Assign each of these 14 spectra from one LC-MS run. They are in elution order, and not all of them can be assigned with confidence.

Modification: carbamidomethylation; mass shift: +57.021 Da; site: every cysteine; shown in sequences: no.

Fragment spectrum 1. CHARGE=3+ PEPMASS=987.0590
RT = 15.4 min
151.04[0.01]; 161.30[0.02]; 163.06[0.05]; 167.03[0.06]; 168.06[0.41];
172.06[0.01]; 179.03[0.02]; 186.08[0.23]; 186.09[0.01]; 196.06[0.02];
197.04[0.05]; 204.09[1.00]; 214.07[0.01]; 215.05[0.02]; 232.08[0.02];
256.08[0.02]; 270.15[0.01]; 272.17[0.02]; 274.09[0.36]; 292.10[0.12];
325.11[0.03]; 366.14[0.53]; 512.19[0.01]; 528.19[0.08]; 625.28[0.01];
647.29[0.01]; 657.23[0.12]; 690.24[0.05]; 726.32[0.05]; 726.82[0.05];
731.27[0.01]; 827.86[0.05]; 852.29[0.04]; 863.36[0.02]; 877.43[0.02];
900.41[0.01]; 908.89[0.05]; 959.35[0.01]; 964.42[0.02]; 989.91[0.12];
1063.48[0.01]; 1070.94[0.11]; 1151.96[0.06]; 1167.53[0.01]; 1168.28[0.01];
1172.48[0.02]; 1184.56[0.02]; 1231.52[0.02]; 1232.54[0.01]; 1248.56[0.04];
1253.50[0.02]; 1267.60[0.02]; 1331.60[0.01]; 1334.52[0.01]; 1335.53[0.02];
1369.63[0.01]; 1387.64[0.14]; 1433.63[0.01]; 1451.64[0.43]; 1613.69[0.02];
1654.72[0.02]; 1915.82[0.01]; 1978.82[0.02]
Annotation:
m/z 272.17: y2
m/z 647.29: y5
m/z 863.36: y7
m/z 964.42: y8
m/z 1063.48: y9
m/z 186.09: b2
m/z 900.41: y8-CH4SO
m/z 168.06: HexNAc-2H2O
m/z 186.08: HexNAc-H2O
m/z 204.09: HexNAc
m/z 274.09: NeuAc-H2O
m/z 292.10: NeuAc
m/z 366.14: HexHexNAc
m/z 528.19: Hex2HexNAc
m/z 657.23: HexHexNAcNeuAc
m/z 726.32: Y1²⁺
m/z 827.86: Y2²⁺
m/z 908.89: Y3²⁺
m/z 989.91: Y4²⁺
m/z 1070.94: Y5²⁺
m/z 1248.56: Y0
m/z 1451.64: Y1
m/z 1654.72: Y2
m/z 1978.82: Y4
m/z 726.82: Y1²⁺+i
Call: ANVTSENNM[+15.9949]PR, glycosylated (about 1711 Da of glycan, composition uncertain)
Match probability: 0.90

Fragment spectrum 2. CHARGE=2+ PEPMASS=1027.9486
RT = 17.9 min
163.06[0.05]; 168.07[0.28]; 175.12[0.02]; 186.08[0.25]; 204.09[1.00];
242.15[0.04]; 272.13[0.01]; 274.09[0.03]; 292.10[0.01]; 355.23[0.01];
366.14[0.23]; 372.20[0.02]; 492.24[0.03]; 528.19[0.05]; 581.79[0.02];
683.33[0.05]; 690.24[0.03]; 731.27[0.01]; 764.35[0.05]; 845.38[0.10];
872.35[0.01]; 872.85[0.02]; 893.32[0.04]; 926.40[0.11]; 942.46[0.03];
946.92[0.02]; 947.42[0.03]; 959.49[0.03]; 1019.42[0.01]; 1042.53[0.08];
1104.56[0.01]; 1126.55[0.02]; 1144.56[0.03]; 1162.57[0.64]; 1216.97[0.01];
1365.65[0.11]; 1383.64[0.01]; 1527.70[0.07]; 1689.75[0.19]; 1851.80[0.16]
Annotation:
m/z 175.12: y1
m/z 242.15: b2
m/z 355.23: b3
m/z 272.13: y2-NH3
m/z 168.07: HexNAc-2H2O
m/z 186.08: HexNAc-H2O
m/z 204.09: HexNAc
m/z 366.14: HexHexNAc
m/z 528.19: Hex2HexNAc
m/z 581.79: Y1²⁺
m/z 683.33: Y2²⁺
m/z 764.35: Y3²⁺
m/z 845.38: Y4²⁺
m/z 926.40: Y5²⁺
m/z 959.49: Y0
m/z 1162.57: Y1
m/z 1365.65: Y2
m/z 1527.70: Y3
m/z 1689.75: Y4
m/z 1851.80: Y5
Call: LQLSNDNR carrying about 1095 Da of N-glycan of unsettled composition
Match probability: 0.90

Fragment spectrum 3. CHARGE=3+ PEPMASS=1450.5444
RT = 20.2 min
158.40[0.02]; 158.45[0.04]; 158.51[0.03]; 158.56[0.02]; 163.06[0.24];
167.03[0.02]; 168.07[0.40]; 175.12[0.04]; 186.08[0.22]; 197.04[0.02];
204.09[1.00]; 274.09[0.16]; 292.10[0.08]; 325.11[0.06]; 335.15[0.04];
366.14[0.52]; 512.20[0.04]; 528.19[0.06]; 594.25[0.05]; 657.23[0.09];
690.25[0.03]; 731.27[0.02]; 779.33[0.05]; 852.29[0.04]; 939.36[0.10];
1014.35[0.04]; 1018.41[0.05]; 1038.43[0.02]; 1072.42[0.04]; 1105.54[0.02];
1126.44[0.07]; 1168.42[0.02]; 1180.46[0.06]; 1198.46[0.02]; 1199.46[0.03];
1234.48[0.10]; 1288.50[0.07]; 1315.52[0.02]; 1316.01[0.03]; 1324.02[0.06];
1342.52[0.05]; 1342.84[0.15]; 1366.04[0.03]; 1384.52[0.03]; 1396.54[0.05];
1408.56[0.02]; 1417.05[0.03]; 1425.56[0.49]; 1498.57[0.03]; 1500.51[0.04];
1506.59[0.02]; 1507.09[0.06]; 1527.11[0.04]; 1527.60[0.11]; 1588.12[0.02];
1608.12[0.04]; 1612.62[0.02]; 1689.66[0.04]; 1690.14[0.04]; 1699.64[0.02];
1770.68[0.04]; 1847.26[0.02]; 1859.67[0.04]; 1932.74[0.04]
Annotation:
m/z 175.12: y1
m/z 335.15: y2
m/z 594.25: y4
m/z 779.33: y6
m/z 939.36: y7
m/z 1038.43: y8
m/z 1198.46: y9
m/z 1384.52: y11
m/z 1498.57: y12
m/z 1612.62: y13
m/z 1699.64: y14
m/z 1859.67: y15
m/z 1018.41: b9-NH3
m/z 168.07: HexNAc-2H2O
m/z 186.08: HexNAc-H2O
m/z 204.09: HexNAc
m/z 366.14: HexHexNAc
m/z 528.19: Hex2HexNAc
m/z 1072.42: Y3³⁺
m/z 1126.44: Y4³⁺
m/z 1180.46: Y5³⁺
m/z 1324.02: Y0²⁺
m/z 1425.56: Y1²⁺
m/z 1527.11: Y2²⁺
m/z 1608.12: Y3²⁺
m/z 1199.46: y9+i
m/z 1527.60: Y2²⁺+i
Call: KENSSEICSNNGECVCGQCVCR plus an N-glycan near 1703 Da; its composition is open
Match probability: 0.90

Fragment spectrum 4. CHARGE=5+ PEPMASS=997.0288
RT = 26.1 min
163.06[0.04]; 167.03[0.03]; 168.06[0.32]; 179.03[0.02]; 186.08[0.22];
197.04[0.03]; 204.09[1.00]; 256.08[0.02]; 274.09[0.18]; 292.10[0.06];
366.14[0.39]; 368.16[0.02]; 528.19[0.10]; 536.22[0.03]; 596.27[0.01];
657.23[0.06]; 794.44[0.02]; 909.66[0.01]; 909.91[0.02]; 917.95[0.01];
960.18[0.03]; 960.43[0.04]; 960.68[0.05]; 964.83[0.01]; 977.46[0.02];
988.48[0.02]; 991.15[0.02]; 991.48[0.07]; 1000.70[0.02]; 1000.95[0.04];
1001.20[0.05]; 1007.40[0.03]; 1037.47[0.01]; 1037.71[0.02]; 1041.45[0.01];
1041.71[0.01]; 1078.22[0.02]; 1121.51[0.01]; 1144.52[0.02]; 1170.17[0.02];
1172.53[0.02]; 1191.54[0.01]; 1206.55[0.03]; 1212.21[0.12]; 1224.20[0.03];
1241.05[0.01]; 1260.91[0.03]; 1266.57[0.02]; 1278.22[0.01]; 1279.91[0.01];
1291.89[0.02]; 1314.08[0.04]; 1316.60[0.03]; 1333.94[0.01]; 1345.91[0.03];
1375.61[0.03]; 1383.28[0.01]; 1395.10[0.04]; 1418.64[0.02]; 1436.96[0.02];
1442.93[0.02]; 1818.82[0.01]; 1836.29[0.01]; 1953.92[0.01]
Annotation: no ion series assigned
Call: no peptide assigned

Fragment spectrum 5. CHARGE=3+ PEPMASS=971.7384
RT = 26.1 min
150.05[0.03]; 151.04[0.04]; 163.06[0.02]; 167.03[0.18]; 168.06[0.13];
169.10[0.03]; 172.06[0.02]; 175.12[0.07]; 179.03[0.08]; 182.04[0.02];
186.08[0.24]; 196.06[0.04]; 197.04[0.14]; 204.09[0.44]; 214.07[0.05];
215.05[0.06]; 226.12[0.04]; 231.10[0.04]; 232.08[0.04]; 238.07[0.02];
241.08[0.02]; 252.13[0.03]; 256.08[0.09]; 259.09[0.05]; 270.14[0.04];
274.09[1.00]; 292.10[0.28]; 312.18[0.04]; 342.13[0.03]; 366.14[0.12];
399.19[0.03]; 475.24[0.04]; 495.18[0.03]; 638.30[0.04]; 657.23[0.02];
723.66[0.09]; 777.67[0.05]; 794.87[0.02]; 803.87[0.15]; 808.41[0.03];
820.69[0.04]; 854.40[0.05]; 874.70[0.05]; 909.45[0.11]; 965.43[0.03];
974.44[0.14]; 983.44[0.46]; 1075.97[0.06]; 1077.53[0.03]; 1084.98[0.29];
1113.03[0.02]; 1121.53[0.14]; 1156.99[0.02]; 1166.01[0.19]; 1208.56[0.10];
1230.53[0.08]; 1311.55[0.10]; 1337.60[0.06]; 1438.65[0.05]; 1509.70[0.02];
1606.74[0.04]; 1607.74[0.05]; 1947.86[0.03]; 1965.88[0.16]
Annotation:
m/z 175.12: y1
m/z 312.18: y2
m/z 475.24: y3
m/z 638.30: y4
m/z 808.41: y6
m/z 909.45: y7
m/z 1121.53: y9
m/z 1208.56: y10
m/z 1337.60: y11
m/z 1438.65: y12
m/z 1509.70: y13
m/z 1606.74: y14
m/z 803.87: y14²⁺
m/z 854.40: y15²⁺
m/z 259.09: b2
m/z 794.87: y14-H2O²⁺
m/z 241.08: b2-H2O
m/z 342.13: b3-H2O
m/z 231.10: a2
m/z 168.06: HexNAc-2H2O
m/z 186.08: HexNAc-H2O
m/z 204.09: HexNAc
m/z 274.09: NeuAc-H2O
m/z 292.10: NeuAc
m/z 366.14: HexHexNAc
m/z 657.23: HexHexNAcNeuAc
m/z 723.66: Y1³⁺
m/z 983.44: Y0²⁺
m/z 1084.98: Y1²⁺
m/z 1965.88: Y0
m/z 169.10: int(PA)
m/z 252.13: int(TPA-H2O)
m/z 270.14: int(TPA)
m/z 399.19: int(ETPA)
m/z 1607.74: y14+i
Call: EETPATESPDTGLYYHR and O-linked sugar of composition HexNAc1Hex1NeuAc2 (+947.323 Da), position not fixed by the fragments
Match probability: 0.90

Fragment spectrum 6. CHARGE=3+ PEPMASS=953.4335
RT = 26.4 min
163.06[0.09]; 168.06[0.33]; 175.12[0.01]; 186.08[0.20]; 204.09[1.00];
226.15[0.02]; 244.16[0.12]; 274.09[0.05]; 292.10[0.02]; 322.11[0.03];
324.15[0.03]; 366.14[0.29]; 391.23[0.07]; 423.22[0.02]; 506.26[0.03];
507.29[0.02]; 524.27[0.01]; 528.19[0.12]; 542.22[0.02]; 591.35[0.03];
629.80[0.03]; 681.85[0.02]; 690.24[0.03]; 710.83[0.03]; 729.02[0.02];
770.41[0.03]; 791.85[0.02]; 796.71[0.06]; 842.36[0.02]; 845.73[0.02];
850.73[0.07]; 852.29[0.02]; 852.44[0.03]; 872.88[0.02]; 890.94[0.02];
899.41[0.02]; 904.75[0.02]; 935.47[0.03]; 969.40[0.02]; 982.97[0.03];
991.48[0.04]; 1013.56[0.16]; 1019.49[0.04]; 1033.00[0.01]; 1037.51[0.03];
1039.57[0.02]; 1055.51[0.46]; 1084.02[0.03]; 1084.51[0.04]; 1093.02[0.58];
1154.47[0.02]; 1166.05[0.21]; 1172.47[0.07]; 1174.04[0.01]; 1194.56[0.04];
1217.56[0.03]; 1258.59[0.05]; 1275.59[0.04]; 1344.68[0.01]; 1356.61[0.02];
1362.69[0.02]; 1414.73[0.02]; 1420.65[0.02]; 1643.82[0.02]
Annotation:
m/z 244.16: y2
m/z 391.23: y3
m/z 591.35: y5
m/z 1013.56: y9
m/z 507.29: y9²⁺
m/z 1414.73: y13
m/z 1643.82: y15
m/z 890.94: y16²⁺
m/z 969.40: b9
m/z 226.15: y2-H2O
m/z 322.11: b3-NH3
m/z 168.06: HexNAc-2H2O
m/z 186.08: HexNAc-H2O
m/z 204.09: HexNAc
m/z 366.14: HexHexNAc
m/z 528.19: Hex2HexNAc
m/z 729.02: Y1³⁺
m/z 796.71: Y2³⁺
m/z 850.73: Y3³⁺
m/z 904.75: Y4³⁺
m/z 991.48: Y0²⁺
m/z 1093.02: Y1²⁺
m/z 1166.05: Y1+Fuc²⁺
m/z 1194.56: Y2²⁺
m/z 1275.59: Y3²⁺
m/z 1356.61: Y4²⁺
m/z 324.15: int(PPE)
m/z 423.22: int(PPEV)
m/z 524.27: int(PPEVT)
Call: SNHTQATNDPPEVTVFPK with an N-glycan of about 876 Da, composition not settled
Match probability: 0.90

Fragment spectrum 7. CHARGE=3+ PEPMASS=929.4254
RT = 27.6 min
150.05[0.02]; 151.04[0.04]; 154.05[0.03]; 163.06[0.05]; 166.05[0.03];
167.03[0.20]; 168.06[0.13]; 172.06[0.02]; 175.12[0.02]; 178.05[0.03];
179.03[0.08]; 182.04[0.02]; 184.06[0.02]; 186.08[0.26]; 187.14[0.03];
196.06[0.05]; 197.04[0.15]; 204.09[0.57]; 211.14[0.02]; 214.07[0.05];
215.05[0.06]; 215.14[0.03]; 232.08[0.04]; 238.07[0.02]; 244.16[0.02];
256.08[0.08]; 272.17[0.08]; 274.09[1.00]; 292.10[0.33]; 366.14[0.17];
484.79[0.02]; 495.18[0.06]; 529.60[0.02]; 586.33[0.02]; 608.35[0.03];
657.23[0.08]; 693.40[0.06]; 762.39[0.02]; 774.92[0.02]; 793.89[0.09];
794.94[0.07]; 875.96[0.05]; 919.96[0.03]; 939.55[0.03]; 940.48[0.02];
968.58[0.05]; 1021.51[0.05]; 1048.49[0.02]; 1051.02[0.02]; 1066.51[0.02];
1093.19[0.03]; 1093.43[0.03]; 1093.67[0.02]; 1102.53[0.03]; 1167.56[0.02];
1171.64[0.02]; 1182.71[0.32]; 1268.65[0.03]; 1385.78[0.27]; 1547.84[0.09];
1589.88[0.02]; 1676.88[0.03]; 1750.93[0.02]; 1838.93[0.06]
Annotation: no ion series assigned
Call: unknown

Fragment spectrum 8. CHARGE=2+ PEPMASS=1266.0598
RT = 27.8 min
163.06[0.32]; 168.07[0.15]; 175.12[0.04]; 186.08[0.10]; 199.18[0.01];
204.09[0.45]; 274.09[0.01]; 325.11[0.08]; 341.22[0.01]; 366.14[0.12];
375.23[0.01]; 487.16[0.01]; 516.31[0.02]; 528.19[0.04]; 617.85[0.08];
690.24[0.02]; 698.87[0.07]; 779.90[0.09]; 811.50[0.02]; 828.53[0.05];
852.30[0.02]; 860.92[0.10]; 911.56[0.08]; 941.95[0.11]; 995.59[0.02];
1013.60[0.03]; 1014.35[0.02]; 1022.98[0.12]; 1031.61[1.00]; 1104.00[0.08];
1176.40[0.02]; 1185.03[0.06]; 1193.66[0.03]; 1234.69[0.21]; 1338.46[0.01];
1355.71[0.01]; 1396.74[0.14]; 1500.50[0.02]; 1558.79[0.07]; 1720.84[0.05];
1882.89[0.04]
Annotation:
m/z 175.12: y1
m/z 375.23: y3
m/z 341.22: b3
m/z 199.18: a2
m/z 168.07: HexNAc-2H2O
m/z 186.08: HexNAc-H2O
m/z 204.09: HexNAc
m/z 366.14: HexHexNAc
m/z 516.31: Y1²⁺
m/z 528.19: Hex2HexNAc
m/z 617.85: Y2²⁺
m/z 698.87: Y3²⁺
m/z 779.90: Y4²⁺
m/z 828.53: Y0
m/z 860.92: Y5²⁺
m/z 1031.61: Y1
m/z 1234.69: Y2
m/z 1396.74: Y3
m/z 1558.79: Y4
m/z 1720.84: Y5
Call: LLN[+1702.5813]LTVR
Match probability: 0.90
Modifications: an N-glycan of composition HexNAc2Hex8 on N3
Chemical formula: C101H175N13O60
Matched intensity: 71%
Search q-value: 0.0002

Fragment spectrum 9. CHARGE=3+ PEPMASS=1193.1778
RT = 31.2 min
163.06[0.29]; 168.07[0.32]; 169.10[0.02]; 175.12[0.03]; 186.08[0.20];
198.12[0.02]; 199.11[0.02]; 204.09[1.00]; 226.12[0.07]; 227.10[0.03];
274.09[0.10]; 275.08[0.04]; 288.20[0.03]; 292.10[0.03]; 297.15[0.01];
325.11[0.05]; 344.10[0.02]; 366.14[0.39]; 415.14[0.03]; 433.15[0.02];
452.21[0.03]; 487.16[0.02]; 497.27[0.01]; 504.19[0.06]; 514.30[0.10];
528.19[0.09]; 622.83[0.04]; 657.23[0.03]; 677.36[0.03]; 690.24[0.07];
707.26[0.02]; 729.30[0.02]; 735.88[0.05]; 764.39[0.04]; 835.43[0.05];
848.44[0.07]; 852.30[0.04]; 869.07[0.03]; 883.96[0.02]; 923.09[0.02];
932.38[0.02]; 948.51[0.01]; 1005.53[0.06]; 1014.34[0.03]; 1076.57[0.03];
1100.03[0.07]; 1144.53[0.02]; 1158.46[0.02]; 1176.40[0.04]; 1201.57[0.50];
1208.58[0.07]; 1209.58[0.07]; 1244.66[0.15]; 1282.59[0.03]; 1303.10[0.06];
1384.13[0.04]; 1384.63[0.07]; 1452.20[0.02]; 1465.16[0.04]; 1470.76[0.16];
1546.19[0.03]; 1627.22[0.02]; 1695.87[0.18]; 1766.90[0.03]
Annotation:
m/z 175.12: y1
m/z 288.20: y2
m/z 514.30: y4
m/z 677.36: y5
m/z 764.39: y6
m/z 835.43: y7
m/z 948.51: y8
m/z 1005.53: y9
m/z 1076.57: y10
m/z 1244.66: y12
m/z 622.83: y12²⁺
m/z 1470.76: y14
m/z 735.88: y14²⁺
m/z 1695.87: y16
m/z 848.44: y16²⁺
m/z 1766.90: y17
m/z 883.96: y17²⁺
m/z 275.08: b2
m/z 433.15: b4
m/z 504.19: b5
m/z 729.30: b7
m/z 497.27: y4-NH3
m/z 344.10: b3-H2O
m/z 415.14: b4-H2O
m/z 487.16: b5-NH3
m/z 168.07: HexNAc-2H2O
m/z 186.08: HexNAc-H2O
m/z 204.09: HexNAc
m/z 366.14: HexHexNAc
m/z 528.19: Hex2HexNAc
m/z 869.07: Y2³⁺
m/z 923.09: Y3³⁺
m/z 1100.03: Y0²⁺
m/z 1201.57: Y1²⁺
m/z 1303.10: Y2²⁺
m/z 1384.13: Y3²⁺
m/z 1465.16: Y4²⁺
m/z 1546.19: Y5²⁺
m/z 169.10: int(AP)
m/z 198.12: int(PQ-CO)
m/z 199.11: int(PE-CO)
m/z 226.12: int(PQ)
m/z 227.10: int(PE)
m/z 297.15: int(APQ)
m/z 452.21: int(PQPE)
m/z 1384.63: Y3²⁺+i
Call: NCSAAPQPEPAAGLASYPELR carrying about 1378 Da of N-glycan of unsettled composition
Match probability: 0.90

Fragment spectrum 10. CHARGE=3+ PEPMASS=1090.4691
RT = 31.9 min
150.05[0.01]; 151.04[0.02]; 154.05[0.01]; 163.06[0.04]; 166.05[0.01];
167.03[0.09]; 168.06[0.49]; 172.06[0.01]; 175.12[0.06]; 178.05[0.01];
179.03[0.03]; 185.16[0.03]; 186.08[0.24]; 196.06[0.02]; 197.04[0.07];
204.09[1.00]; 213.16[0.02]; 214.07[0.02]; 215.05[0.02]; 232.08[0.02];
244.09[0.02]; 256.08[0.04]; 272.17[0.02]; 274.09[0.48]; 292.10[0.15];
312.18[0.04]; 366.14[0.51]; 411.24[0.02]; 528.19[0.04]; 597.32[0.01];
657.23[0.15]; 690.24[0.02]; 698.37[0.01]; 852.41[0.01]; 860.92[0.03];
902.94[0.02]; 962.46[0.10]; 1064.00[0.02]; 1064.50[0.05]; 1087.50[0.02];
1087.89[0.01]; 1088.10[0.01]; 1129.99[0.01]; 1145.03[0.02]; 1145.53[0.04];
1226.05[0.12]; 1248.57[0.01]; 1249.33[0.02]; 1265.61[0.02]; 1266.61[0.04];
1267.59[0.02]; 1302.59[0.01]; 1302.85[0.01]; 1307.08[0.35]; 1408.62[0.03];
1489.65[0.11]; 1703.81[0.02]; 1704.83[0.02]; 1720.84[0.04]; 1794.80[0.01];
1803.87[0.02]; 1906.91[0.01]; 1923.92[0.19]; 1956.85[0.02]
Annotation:
m/z 175.12: y1
m/z 312.18: y2
m/z 411.24: y3
m/z 597.32: y4
m/z 698.37: y5
m/z 213.16: b2
m/z 185.16: a2
m/z 168.06: HexNAc-2H2O
m/z 186.08: HexNAc-H2O
m/z 204.09: HexNAc
m/z 274.09: NeuAc-H2O
m/z 292.10: NeuAc
m/z 366.14: HexHexNAc
m/z 528.19: Hex2HexNAc
m/z 657.23: HexHexNAcNeuAc
m/z 860.92: Y0²⁺
m/z 962.46: Y1²⁺
m/z 1064.00: Y2²⁺
m/z 1145.03: Y3²⁺
m/z 1226.05: Y4²⁺
m/z 1307.08: Y5²⁺
m/z 1720.84: Y0
m/z 1923.92: Y1
m/z 1064.50: Y2²⁺+i
m/z 1145.53: Y3²⁺+i
Call: VIEEFYN[+1548.5448]QTWVHR
Match probability: 0.90
Modifications: an N-glycan of composition HexNAc3Hex4NeuAc1 on N7
Chemical formula: C139H209N25O65
Matched intensity: 81%
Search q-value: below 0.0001

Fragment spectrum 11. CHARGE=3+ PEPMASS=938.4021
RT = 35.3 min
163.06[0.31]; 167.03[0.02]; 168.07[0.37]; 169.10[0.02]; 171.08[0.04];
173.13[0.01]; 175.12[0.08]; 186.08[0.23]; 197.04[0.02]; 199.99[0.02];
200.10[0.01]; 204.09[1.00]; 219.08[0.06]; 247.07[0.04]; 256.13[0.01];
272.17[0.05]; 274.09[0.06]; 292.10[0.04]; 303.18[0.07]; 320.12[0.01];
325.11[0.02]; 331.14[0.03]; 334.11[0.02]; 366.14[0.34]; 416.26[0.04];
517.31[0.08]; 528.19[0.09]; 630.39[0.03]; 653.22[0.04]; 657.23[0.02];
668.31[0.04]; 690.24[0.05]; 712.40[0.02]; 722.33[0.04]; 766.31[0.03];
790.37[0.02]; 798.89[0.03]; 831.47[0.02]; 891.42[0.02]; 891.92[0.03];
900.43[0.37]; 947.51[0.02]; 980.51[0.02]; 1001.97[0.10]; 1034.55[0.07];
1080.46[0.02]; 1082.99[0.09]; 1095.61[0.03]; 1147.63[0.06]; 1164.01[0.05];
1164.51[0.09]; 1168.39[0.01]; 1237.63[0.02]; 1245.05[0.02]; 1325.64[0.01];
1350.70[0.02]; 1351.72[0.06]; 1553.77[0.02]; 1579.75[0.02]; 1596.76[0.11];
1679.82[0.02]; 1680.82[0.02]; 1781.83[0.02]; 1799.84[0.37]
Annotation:
m/z 175.12: y1
m/z 303.18: y2
m/z 416.26: y3
m/z 517.31: y4
m/z 630.39: y5
m/z 831.47: y7
m/z 1350.70: y12
m/z 247.07: b2
m/z 334.11: b3
m/z 653.22: b6
m/z 766.31: b7
m/z 1080.46: b10
m/z 219.08: a2
m/z 168.07: HexNAc-2H2O
m/z 186.08: HexNAc-H2O
m/z 204.09: HexNAc
m/z 366.14: HexHexNAc
m/z 528.19: Hex2HexNAc
m/z 668.31: Y2³⁺
m/z 722.33: Y3³⁺
m/z 798.89: Y0²⁺
m/z 900.43: Y1²⁺
m/z 1001.97: Y2²⁺
m/z 1082.99: Y3²⁺
m/z 1164.01: Y4²⁺
m/z 1245.05: Y5²⁺
m/z 1596.76: Y0
m/z 1799.84: Y1
m/z 320.12: int(DGF)
m/z 1164.51: Y4²⁺+i
Call: DMSDGFISNLTIQR carrying about 1216 Da of N-glycan of unsettled composition
Match probability: 0.90

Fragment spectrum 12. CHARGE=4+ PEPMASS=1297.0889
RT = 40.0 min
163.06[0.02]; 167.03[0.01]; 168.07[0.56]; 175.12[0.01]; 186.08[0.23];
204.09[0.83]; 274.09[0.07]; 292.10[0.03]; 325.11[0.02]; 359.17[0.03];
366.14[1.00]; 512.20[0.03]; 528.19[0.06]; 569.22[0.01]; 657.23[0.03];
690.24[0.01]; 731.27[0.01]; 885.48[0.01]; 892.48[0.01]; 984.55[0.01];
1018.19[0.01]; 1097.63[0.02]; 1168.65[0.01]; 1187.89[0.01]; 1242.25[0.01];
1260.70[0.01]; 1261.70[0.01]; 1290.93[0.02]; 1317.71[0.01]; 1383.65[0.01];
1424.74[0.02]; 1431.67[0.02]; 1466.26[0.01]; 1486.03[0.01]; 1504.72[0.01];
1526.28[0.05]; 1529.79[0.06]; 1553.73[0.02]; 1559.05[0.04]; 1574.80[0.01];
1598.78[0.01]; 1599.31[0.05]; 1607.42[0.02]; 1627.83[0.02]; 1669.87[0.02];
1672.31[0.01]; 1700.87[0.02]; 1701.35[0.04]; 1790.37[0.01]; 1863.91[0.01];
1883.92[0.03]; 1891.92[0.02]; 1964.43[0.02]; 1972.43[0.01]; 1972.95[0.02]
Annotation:
m/z 175.12: y1
m/z 359.17: b3
m/z 885.48: b8
m/z 984.55: b9
m/z 1097.63: b10
m/z 1260.70: b11
m/z 1317.71: b12
m/z 1529.79: b14
m/z 168.07: HexNAc-2H2O
m/z 186.08: HexNAc-H2O
m/z 204.09: HexNAc
m/z 366.14: HexHexNAc
m/z 512.20: HexHexNAcFuc
m/z 528.19: Hex2HexNAc
m/z 1424.74: Y0²⁺
m/z 1526.28: Y1²⁺
m/z 1599.31: Y1+Fuc²⁺
m/z 1627.83: Y2²⁺
m/z 1261.70: b11+i
Call: RSDSVILNVLYGPDAPTISPLNTSYR plus an N-glycan near 2337 Da; its composition is open
Match probability: 0.90

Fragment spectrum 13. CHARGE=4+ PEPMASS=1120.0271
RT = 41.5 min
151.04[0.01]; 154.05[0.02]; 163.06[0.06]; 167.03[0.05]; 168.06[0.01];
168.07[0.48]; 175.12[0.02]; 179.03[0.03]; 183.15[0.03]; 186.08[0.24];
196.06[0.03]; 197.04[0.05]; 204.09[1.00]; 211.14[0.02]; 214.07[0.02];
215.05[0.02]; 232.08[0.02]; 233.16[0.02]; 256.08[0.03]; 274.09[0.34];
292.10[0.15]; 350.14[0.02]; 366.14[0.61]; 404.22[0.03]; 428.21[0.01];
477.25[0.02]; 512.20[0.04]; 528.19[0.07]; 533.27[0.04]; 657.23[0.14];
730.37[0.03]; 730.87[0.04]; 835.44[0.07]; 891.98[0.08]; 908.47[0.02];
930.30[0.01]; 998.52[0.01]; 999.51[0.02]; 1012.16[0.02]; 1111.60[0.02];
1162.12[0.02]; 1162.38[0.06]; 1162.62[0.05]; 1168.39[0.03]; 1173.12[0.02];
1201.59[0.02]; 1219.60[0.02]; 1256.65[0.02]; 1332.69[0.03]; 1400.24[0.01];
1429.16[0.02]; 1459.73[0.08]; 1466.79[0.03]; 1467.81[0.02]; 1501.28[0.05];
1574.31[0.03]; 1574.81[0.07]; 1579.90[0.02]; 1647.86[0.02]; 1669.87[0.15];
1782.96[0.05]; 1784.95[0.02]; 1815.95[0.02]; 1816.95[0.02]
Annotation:
m/z 175.12: y1
m/z 404.22: y4
m/z 533.27: y5
m/z 1256.65: y12
m/z 1466.79: y14
m/z 428.21: b4
m/z 998.52: b10-H2O
m/z 1111.60: b11-H2O
m/z 168.07: HexNAc-2H2O
m/z 186.08: HexNAc-H2O
m/z 204.09: HexNAc
m/z 274.09: NeuAc-H2O
m/z 292.10: NeuAc
m/z 366.14: HexHexNAc
m/z 512.20: HexHexNAcFuc
m/z 528.19: Hex2HexNAc
m/z 657.23: HexHexNAcNeuAc
m/z 1501.28: Y2²⁺
m/z 1574.31: Y2+Fuc²⁺
m/z 183.15: int(LP-CO)
m/z 211.14: int(LP)
m/z 999.51: b10-H2O+i
m/z 1574.81: Y2+Fuc²⁺+i
Call: EANLTSSVTILPLPLQNATVEAGTR carrying about 1882 Da of N-glycan of unsettled composition
Match probability: 0.90

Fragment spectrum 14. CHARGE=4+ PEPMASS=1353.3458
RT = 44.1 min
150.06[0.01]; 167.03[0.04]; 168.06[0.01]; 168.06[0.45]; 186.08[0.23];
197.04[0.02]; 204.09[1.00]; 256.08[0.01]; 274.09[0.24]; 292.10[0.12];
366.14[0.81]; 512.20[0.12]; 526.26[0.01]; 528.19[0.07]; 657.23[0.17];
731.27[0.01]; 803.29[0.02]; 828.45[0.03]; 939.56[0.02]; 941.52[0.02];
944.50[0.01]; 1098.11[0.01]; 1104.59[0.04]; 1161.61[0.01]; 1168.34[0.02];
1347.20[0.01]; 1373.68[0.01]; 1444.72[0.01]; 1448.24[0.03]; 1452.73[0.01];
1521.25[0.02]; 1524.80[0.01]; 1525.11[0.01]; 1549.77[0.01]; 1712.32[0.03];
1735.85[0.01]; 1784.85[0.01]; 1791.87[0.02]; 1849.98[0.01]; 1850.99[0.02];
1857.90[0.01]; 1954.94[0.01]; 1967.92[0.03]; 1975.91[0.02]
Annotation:
m/z 526.26: y4
m/z 828.45: b8
m/z 941.52: b9
m/z 1104.59: b10
m/z 1161.61: b11
m/z 1373.68: b13
m/z 1444.72: b14
m/z 168.06: HexNAc-2H2O
m/z 186.08: HexNAc-H2O
m/z 204.09: HexNAc
m/z 274.09: NeuAc-H2O
m/z 292.10: NeuAc
m/z 366.14: HexHexNAc
m/z 512.20: HexHexNAcFuc
m/z 528.19: Hex2HexNAc
m/z 657.23: HexHexNAcNeuAc
m/z 1448.24: Y1²⁺
m/z 1521.25: Y1+Fuc²⁺
m/z 1549.77: Y2²⁺
Call: SDSVILNVLYGPDAPTISPLN[+2715.9626]TSYR picked at isotope +2
Match probability: 0.90
Modifications: an N-glycan of composition HexNAc5Hex6Fuc1NeuAc2 on N21
Chemical formula: C224H359N37O115
Matched intensity: 89%
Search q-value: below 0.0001

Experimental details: The digesting enzyme was trypsin. Fragmentation technique: HCD.